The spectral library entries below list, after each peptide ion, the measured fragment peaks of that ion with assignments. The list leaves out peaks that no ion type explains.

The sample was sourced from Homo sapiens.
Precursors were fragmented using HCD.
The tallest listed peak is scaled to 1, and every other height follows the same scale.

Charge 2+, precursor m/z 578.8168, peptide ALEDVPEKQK
1) 129.103   0.063 = y1-H2O
2) 130.087   0.013 = y1-NH3
3) 147.113   0.047 = y1
4) 157.134   0.653 = a2
5) 185.129   0.444 = b2
6) 215.104   0.013 = int(DV)
7) 215.140   0.014 = int(LE-CO)
8) 227.066   0.033 = int(ED-H2O)
9) 227.103   0.064 = int(PE)
10) 243.135   0.036 = int(LE)
11) 245.078   0.115 = int(ED)
12) 257.161   0.034 = y2-H2O
13) 258.146   0.057 = y2-NH3
14) 275.173   0.064 = y2
15) 314.172   0.068 = b3
16) 315.185   0.075 = y5 2+
17) 344.146   0.035 = int(EDV)
18) 355.198   0.166 = int(PEK)
19) 358.164   0.082 = int(LED)
20) 364.719   0.041 = y6 2+
21) 403.267   0.137 = y3
22) 429.198   0.210 = b4
23) 454.266   0.013 = int(VPEK)
24) 477.750   0.139 = y8-H2O 2+
25) 483.257   0.115 = int(PEKQ)
26) 486.755   0.169 = y8 2+
27) 500.274   0.107 = a5
28) 528.266   0.046 = b5
29) 532.309   0.031 = y4
30) 543.298   0.123 = y9 2+
31) 611.356   0.052 = y5-H2O
32) 612.338   0.045 = y5-NH3
33) 629.364   1.000 = y5
34) 728.433   0.228 = y6
35) 843.460   0.299 = y7
36) 954.486   0.116 = y8-H2O
37) 972.501   0.440 = y8
38) 1010.515   0.016 = b9
How sure: near certain

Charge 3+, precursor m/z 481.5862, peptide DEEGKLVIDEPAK
1) 102.056   0.196 = imm(E)
2) 129.103   0.629 = y1-H2O
3) 130.087   0.085 = y1-NH3
4) 141.102   0.049 = int(PA-CO)
5) 147.113   0.195 = y1
6) 169.097   0.071 = int(PA)
7) 185.165   0.077 = int(LV-CO)
8) 186.124   0.219 = int(GK)
9) 213.160   0.032 = int(LV)
10) 217.082   1.000 = a2
11) 218.150   0.082 = y2
12) 229.119   0.060 = int(ID)
13) 245.077   0.523 = b2
14) 297.156   0.068 = int(EGK-H2O)
15) 297.192   0.054 = y3-H2O
16) 299.208   0.032 = int(GKL)
17) 315.167   0.082 = int(EGK)
18) 315.203   0.729 = y3
19) 336.682   0.049 = y6 2+
20) 342.130   0.043 = int(DEP)
21) 374.120   0.044 = b3
22) 398.277   0.036 = int(GKLV)
23) 426.235   0.230 = y4-H2O
24) 428.251   0.110 = int(EGKL)
25) 431.142   0.034 = b4
26) 444.246   0.235 = y4
27) 535.317   0.105 = y10 2+
28) 541.226   0.043 = b5-H2O
29) 541.262   0.034 = y5-H2O
30) 559.239   0.130 = b5
31) 559.273   0.719 = y5
32) 590.833   0.194 = y11-H2O 2+
33) 591.335   0.232 = y11-H2O 2+ M+1
34) 599.839   0.149 = y11 2+
35) 600.340   0.160 = y11 2+ M+1
36) 654.310   0.110 = b6-H2O
37) 655.353   0.030 = y12-H2O 2+
38) 655.856   0.037 = y12-H2O 2+ M+1
39) 672.321   0.304 = b6
40) 672.357   0.743 = y6
41) 753.379   0.044 = b7-H2O
42) 771.389   0.255 = b7
43) 771.425   0.314 = y7
44) 884.510   0.270 = y8
How sure: near certain

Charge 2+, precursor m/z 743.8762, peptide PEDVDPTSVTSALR
1) 169.098   0.024 = int(SV-H2O)
2) 175.119   0.064 = y1
3) 187.107   0.013 = int(SV)
4) 199.108   0.146 = a2
5) 227.103   0.269 = b2
6) 342.131   0.438 = b3
7) 413.204   0.194 = a4
8) 441.200   0.209 = b4
9) 446.272   0.047 = y4
10) 528.230   0.022 = a5
11) 538.213   0.021 = b5-H2O
12) 547.325   0.113 = y5
13) 556.227   0.695 = b5
14) 646.390   0.065 = y6
15) 834.471   0.040 = y8
16) 913.516   0.037 = y9-H2O
17) 914.491   0.013 = y9-NH3
18) 931.524   1.000 = y9
19) 1046.550   0.373 = y10
20) 1145.623   0.072 = y11
21) 1260.658   0.129 = y12
22) 1389.688   0.017 = y13
How sure: near certain

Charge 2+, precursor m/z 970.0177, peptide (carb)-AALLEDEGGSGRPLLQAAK
1) 129.102   0.112 = y1-H2O
2) 130.087   0.064 = y1-NH3
3) 147.113   0.145 = y1
4) 158.093   0.062 = a2
5) 185.129   0.044 = int(AL)
6) 186.087   0.712 = b2
7) 199.181   0.055 = int(LL-CO)
8) 200.103   0.053 = int(QA)
9) 218.150   0.154 = y2
10) 227.176   0.046 = int(LL)
11) 243.134   0.068 = int(LE)
12) 271.176   0.228 = a3
13) 289.187   0.179 = y3
14) 299.171   1.000 = b3
15) 358.161   0.057 = int(LED)
16) 400.220   0.078 = y4-NH3
17) 412.255   0.222 = b4
18) 417.245   0.098 = y4
19) 530.328   0.060 = y5
20) 577.837   0.052 = y12 2+
21) 642.358   0.130 = y13 2+
22) 699.872   0.087 = y14 2+
23) 740.468   0.102 = y7
24) 764.391   0.084 = y15 2+
25) 820.934   0.139 = y16 2+
26) 877.477   0.111 = y17 2+
27) 912.993   0.143 = y18 2+
28) 953.585   0.073 = y9
29) 961.503   0.162 = p-NH3 2+
30) 1040.622   0.066 = y10
31) 1097.642   0.133 = y11
32) 1154.664   0.466 = y12
33) 1199.567   0.064 = b12
34) 1265.696   0.083 = y13-H2O
35) 1283.707   0.344 = y13
36) 1380.719   0.056 = y14-H2O
37) 1381.699   0.130 = y14-NH3
38) 1398.733   0.529 = y14
39) 1509.765   0.122 = y15-H2O
40) 1510.749   0.068 = y15-NH3
41) 1522.779   0.055 = b15
42) 1527.776   0.727 = y15
43) 1622.861   0.053 = y16-H2O
44) 1640.861   0.478 = y16
45) 1650.858   0.055 = b16
46) 1753.950   0.057 = y17
How sure: near certain